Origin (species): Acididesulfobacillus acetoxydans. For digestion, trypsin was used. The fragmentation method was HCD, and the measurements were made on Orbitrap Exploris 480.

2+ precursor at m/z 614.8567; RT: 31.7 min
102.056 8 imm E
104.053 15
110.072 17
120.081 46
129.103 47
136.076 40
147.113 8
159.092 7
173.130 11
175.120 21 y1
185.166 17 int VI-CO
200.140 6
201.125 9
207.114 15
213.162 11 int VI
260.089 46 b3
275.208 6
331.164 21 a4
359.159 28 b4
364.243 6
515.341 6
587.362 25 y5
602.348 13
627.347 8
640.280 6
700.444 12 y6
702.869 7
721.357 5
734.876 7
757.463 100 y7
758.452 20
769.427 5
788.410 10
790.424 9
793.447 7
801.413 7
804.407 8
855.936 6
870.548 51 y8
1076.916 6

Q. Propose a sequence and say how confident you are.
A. SGDVIGIAEVLR (probable, 90%)

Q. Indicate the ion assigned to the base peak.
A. m/z 757.463 represents y7, namely the last 7 residues (GIAEVLR), charge 1+.